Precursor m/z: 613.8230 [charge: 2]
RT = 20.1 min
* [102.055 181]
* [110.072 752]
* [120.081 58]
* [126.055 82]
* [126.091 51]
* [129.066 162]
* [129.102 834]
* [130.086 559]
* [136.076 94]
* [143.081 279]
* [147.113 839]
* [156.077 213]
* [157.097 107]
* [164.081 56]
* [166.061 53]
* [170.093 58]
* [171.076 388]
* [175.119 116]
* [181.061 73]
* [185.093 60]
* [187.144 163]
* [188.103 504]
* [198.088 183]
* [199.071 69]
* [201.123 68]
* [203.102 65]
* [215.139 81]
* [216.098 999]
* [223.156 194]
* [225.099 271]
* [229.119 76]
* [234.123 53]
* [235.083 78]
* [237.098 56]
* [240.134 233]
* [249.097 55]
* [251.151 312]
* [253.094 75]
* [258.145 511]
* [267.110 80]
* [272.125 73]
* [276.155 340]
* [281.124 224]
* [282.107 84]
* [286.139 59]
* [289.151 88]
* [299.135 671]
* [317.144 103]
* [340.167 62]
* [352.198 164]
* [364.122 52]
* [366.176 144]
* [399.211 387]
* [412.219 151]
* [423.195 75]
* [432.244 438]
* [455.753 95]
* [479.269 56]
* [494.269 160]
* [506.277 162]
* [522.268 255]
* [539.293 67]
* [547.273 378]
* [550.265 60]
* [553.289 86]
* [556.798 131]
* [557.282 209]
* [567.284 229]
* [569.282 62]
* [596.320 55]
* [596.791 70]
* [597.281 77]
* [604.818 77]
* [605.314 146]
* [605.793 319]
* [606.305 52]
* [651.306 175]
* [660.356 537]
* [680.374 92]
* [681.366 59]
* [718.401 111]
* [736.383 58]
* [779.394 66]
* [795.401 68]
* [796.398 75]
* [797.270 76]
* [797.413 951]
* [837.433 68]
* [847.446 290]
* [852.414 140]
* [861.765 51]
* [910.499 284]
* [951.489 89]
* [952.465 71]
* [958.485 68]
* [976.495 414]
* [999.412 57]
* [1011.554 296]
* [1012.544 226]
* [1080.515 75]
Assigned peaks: b2 216.098, y7 797.413, y1 147.113, y1-H2O 129.102, Imm-H 110.072, b3-H2O 299.135, y1-NH3 130.086, y6 660.356, y2-H2O 258.145, a2 188.103, y4 432.244, y7++ 399.211, y5 547.273, y2 276.155, internal IH 251.151, y9 1011.554, y8 910.499, b5 567.284, internal IH-CO 223.156, b2-H2O 198.088, Imm-E 102.055, internal TIH 352.198, internal TI-CO 187.144, y9++ 506.277, b4-H2O 412.219, precursor-NH3++ 605.314, internal HID 366.176, b8 852.414, y10++ 556.798, internal GV 157.097, b3 317.144, y8++ 455.753, b6 680.374, b9 951.489, a3 289.151, internal TI 215.139, precursor-H2O++ 604.818, internal ID 229.119, internal HIDG 423.195, internal DGV 272.125, b2-NH3 199.071, b7 795.401, internal ID-CO 201.123, a5 539.293, y7-H2O 779.394, internal TT 203.102, b5-NH3 550.265, internal TT-H2O 185.093, internal IDG 286.139
Candidate peptides:
1. NTTIHIDGVEK | very high
PTMs: none | Elemental formula: C52H87N15O19 | Error: +1.0 ppm | Explained intensity: 68% | Backbone bonds with an ion: 10 of 10 | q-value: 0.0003 | Neutral mass: 1225.631 Da

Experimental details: Protease: trypsin. MS2 spectra: HCD, acquired on Q Exactive HF.